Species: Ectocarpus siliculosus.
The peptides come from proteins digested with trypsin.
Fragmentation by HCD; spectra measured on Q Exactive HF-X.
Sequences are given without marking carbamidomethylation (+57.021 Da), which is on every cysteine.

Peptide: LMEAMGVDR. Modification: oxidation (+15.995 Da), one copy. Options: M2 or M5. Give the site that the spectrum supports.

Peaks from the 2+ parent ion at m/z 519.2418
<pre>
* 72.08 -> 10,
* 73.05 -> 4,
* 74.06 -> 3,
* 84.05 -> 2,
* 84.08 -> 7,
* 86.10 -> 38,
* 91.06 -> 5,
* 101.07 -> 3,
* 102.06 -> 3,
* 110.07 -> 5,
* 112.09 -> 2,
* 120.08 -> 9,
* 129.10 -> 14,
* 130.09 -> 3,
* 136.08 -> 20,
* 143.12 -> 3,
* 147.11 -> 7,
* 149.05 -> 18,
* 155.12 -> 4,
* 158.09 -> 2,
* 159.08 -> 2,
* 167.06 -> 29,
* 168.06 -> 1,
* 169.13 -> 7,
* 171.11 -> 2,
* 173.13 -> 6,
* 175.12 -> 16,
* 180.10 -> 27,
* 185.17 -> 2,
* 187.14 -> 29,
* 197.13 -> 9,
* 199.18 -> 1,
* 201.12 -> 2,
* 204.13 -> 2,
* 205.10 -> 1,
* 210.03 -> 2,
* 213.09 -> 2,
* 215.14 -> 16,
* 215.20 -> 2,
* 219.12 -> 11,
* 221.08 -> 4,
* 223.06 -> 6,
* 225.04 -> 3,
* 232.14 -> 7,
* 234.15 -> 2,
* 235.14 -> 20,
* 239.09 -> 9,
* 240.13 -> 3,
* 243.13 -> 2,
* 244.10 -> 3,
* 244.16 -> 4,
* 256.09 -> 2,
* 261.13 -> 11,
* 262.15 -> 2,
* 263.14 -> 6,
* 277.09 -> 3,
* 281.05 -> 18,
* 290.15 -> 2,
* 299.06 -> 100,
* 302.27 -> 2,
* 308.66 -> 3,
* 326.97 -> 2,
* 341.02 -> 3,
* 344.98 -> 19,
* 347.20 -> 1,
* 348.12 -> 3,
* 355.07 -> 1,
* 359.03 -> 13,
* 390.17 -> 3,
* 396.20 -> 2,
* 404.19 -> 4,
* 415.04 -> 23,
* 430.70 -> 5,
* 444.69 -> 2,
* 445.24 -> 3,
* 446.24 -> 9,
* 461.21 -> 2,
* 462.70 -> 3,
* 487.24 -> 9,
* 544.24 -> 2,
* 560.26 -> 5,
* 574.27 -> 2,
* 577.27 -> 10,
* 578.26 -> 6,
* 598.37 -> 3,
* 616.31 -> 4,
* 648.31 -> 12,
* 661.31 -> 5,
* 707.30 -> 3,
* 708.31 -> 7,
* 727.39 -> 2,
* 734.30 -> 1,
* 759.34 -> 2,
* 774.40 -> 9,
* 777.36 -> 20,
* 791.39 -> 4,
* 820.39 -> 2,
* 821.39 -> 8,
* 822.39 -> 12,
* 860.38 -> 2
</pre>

A fit to b2 at 261.13, y6 at 648.31 and y7 at 777.36 is obtained with M2 and not with M5. The peptide is LM[Oxidation]EAMGVDR; the site is M2.

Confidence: 99%
Labelled peaks: 72.08 = imm. V, 84.05 = imm. E-H2O, 86.10 = imm. L/I, 102.06 = imm. E, 112.09 = imm. R-NH3, 158.09 = y1-NH3, 175.12 = y1, 197.13 = b2-CH4SO, 261.13 = b2, 290.15 = y2, 390.17 = b3, 430.70 = y8-CH4SO++, 446.24 = y4, 461.21 = b4, 462.70 = y8++, 487.24 = p-CH4SO++, 577.27 = y5, 648.31 = y6, 759.34 = y7-H2O, 777.36 = y7